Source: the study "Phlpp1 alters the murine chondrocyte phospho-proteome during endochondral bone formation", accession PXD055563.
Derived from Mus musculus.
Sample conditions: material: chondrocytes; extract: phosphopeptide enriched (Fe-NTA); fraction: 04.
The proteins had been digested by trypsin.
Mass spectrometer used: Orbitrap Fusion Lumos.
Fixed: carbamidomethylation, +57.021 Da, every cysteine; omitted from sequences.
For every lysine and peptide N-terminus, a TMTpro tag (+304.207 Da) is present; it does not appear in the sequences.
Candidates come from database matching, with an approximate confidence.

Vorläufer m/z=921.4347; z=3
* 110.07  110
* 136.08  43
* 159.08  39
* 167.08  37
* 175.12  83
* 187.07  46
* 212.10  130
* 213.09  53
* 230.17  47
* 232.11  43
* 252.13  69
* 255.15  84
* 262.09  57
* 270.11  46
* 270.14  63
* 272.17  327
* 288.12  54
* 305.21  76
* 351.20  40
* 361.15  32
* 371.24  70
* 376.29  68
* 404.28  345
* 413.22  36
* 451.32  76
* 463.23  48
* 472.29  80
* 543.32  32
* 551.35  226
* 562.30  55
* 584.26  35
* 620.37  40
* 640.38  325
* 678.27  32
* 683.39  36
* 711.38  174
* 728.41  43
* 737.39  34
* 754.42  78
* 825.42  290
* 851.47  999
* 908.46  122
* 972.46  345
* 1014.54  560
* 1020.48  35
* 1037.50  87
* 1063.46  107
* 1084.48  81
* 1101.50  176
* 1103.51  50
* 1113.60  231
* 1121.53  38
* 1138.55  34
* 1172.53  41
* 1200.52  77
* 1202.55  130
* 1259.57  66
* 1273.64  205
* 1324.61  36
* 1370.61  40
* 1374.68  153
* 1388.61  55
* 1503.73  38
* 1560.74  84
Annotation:
- y1+, 175.12
- y2+, 272.17
- y3+, 371.24
- y4+, 472.29
- y5+, 543.32
- y6+, 640.38
- y7+, 754.42
- y8+, 851.47
- y9+, 1014.54
- y10+, 1113.60
- y11+, 1273.64
- y12+, 1374.68
- y13+, 1503.73
- y14+, 1560.74
- b1+, 404.28
- b2+, 551.35
- b3+, 711.38
- b4+, 825.42
- b5+, 972.46
- b6+, 1101.50
- b7+, 1202.55
- b8+, 1259.57
- b9+, 1388.61
- y2-NH3+, 255.15
- y7-NH3+, 737.39
- b5-CH4SO+, 908.46
- b6-CH4SO+, 1037.50
- b6-NH3+, 1084.48
- b7-CH4SO+, 1138.55
- b9-CH4SO+, 1324.61
- b9-H2O+, 1370.61
- a1+, 376.29
- a3+, 683.39
- int(TG), 159.08
- int(GE), 187.07
- int(PN), 212.10
- int(PAT-H2O), 252.13
- int(NM[+15.9949]), 262.09
- int(ETG-H2O), 270.11
- int(PAT), 270.14
- int(ETG), 288.12
- int(TCV), 361.15
- imm. Y, 136.08
- whole tag, 305.21
Likeliest peptide: VFCNM[+15.9949]ETGETCVYPNPATVPR
Match confidence: 0.99
Calculated monoisotopic mass: 2761.2834 Da
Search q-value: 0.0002
Species: Mus musculus
Neutral mass: 2761.282 Da